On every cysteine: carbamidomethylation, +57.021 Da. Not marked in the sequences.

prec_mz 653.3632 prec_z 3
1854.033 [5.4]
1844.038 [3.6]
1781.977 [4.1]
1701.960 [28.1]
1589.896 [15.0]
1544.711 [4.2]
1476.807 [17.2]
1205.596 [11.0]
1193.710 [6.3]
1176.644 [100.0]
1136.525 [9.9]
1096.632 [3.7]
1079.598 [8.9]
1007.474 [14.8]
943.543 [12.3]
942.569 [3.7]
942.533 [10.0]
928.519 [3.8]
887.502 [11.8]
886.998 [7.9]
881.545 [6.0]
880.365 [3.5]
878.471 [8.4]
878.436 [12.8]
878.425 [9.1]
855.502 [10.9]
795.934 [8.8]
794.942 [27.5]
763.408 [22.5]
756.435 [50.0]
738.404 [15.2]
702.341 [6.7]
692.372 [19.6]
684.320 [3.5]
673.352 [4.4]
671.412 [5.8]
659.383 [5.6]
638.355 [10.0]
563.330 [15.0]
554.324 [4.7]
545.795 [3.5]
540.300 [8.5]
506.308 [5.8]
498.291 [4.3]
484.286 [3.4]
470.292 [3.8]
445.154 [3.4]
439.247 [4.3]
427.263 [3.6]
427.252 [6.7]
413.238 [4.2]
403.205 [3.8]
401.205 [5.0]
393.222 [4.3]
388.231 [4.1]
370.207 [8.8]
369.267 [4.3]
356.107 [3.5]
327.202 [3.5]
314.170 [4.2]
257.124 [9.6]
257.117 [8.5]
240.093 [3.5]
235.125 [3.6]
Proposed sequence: NAALLAEVPHSVPAVTVNR (firm, 99%)
Calculated monoisotopic mass: 1957.0745 Da
Matched intensity: 53%
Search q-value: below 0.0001
Protein's organism: Escherichia coli
Observed mass: 1957.068 Da
Stretches of unproven order: A14-T16, V17-R19
Assigned peaks: y11 = 1176.644 | y7 = 756.435 | y16 = 1701.960 | y15(2+) = 794.942 | y14(2+) = 738.404 | y17(2+)+i = 887.502 | y8 = 855.502 | y9 = 942.533 | y12(2+) = 638.355 | b3 = 257.124 | y10 = 1079.598 | b4 = 370.207 | y10(2+) = 540.300 | y17(2+) = 886.998 | LLAE internal = 427.252 | y6 = 659.383 | b6 = 554.324 | LAE internal = 314.170 | LAEV internal = 413.238 | y3 = 388.231 | y18 = 1844.038 | b3-NH3 = 240.093

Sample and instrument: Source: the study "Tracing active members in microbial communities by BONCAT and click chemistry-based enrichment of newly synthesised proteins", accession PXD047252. The study covers Saccharomyces cerevisiae and Escherichia coli str. K-12 substr. W3110. Conditions of this sample: extract: newly synthesised protein eluate (amino acid-blocked streptavidin beads). Enzymatic digestion was performed using trypsin. Tandem mass spectra were obtained on Bruker Daltonics timsTOF series.